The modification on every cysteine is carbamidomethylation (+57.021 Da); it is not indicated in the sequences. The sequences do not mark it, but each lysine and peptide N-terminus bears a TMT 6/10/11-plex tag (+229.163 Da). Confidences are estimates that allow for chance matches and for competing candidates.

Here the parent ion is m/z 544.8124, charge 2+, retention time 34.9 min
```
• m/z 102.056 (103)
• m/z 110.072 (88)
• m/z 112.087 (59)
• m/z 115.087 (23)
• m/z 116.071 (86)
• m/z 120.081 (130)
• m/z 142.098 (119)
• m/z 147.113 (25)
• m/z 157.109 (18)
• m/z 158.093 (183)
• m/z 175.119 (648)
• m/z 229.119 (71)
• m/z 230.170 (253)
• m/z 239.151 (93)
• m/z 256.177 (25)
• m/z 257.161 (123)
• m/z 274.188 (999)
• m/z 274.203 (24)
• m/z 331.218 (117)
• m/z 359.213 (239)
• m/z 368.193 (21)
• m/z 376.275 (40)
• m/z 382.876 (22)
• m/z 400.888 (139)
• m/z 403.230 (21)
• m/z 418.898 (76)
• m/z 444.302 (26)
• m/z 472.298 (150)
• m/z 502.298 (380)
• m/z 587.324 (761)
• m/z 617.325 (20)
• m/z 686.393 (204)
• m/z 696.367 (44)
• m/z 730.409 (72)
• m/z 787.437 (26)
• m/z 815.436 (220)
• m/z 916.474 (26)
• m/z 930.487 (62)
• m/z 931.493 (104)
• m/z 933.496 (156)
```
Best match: EIDVEVR
Reliability: 99%
PTMs: only the fixed ones
Formula: C44[13C]4H82N11[15N]O16
Calculated monoisotopic mass: 1087.6076 Da
Matched intensity: 79%
Cleavages seen: 6 of 6
Protein: Pyruvate dehydrogenase E1 component subunit alpha, somatic form, mitochondrial (Pdha1, P35486)
Neutral mass: 1087.610 Da
Interpreted peaks: 102.056 is imm E | 112.087 is imm R-NH3 | 157.109 is y1-H2O | 158.093 is y1-NH3 | 175.119 is y1 | 229.119 is internal-ID | 230.170 is intact tag | 256.177 is y2-H2O | 257.161 is y2-NH3 | 274.188 is y2 | 331.218 is a1 | 359.213 is b1 | 403.230 is y3 | 444.302 is a2 | 472.298 is b2 | 502.298 is y4 | 587.324 is b3 | 617.325 is y5 | 686.393 is b4 | 730.409 is y6 | 787.437 is a5 | 815.436 is b5

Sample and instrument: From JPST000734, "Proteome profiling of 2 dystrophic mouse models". The origin of the sample is Mus musculus. Sample details: strain: C57BL/6 background; material: tibialis anterior muscle; health: mixed: healthy and Duchenne muscular dystrophy models; time: 80 weeks of age; multiplexed genotypes: wild type, mdx, mdx52 (3 mice each); fraction: IEF fraction 03. Cleavage enzyme: trypsin. Acquired on Q Exactive with HCD.